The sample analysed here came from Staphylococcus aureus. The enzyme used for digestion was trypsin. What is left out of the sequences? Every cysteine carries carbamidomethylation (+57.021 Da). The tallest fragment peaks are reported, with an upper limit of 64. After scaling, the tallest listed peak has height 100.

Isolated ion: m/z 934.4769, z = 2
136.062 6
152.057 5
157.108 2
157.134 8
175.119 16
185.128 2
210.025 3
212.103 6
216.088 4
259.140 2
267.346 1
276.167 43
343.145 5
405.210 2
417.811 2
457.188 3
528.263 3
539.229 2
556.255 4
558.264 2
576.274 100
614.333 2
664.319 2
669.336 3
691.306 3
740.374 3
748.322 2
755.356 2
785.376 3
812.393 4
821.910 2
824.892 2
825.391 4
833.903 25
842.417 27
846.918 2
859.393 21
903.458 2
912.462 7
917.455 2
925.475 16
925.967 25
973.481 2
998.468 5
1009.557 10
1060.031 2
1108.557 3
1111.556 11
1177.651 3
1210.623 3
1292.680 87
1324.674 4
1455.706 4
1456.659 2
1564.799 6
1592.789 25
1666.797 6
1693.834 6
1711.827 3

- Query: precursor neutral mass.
  The m/z less the proton mass (1.00728), all multiplied by 2, is 1866.939 Da.

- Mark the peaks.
  y1+	175.119
y2+	276.167
y3+	405.210
y5+	576.274
y6+	691.306
y8+	859.393
y11++	614.333
y15++	842.417
b2+	185.128
b7+	740.374
b9+	1009.557
b11+	1177.651
b12+	1292.680
b15+	1592.789
b16+	1693.834
y1-H2O+	157.108
y2-NH3+	259.140
y5-H2O+	558.264
y9-NH3+	998.468
y10-NH3+	1111.556
y11-NH3+	1210.623
y12-NH3+	1324.674
y13-NH3+	1455.706
y14-NH3++	785.376
y15-NH3+	1666.797
y15-NH3++	833.903
a2+	157.134
a15+	1564.799
precursor-H2O++	925.475
precursor-NH3++	925.967
int PN	212.103
int PNM	343.145
int PNMN	457.188
int PNMNV	556.255
int PNMNVI	669.336

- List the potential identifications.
  AIPNMNVIRPADGNETR 99%

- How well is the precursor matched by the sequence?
  The computed m/z is 934.4758; the error is therefore +1.2 ppm.

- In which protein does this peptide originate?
  Transketolase (tkt, P66962), residues 483 to 499.

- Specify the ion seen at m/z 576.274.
  m/z 576.274 corresponds to y5+, i.e. the last 5 residues (GNETR), charge 1+.